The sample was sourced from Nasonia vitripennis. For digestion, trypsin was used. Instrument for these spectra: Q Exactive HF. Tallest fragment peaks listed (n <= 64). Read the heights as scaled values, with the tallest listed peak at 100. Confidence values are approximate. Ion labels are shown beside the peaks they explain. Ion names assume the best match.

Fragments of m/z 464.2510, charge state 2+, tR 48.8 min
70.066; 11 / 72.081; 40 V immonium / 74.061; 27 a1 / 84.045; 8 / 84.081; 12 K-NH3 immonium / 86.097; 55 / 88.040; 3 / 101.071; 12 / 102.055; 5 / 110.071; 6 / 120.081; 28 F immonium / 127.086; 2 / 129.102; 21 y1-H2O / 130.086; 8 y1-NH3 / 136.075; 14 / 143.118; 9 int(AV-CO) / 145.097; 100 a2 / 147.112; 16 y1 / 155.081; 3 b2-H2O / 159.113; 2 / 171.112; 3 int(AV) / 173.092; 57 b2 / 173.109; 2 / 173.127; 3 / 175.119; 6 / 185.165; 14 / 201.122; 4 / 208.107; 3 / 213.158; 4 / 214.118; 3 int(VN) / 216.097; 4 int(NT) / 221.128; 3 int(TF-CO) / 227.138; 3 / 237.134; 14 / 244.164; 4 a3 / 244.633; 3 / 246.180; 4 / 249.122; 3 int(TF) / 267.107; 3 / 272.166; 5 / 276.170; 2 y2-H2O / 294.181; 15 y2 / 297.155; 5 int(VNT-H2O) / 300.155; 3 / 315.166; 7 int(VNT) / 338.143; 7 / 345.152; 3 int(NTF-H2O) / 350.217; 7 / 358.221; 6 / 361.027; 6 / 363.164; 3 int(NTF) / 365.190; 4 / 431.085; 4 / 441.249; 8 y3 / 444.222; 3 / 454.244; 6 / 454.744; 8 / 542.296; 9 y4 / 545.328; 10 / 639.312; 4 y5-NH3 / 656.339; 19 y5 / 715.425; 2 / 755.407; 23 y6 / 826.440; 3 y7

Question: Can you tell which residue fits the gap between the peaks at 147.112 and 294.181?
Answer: The step is 147.069; phenylalanine (F) has residue mass 147.068 and matches it.

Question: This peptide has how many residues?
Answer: The peptide has 8 residues.

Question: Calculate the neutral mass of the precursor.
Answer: First m/z − 1.00728, then × 2: 926.487 Da.

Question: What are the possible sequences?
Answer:
- TAVNTFFK	0.99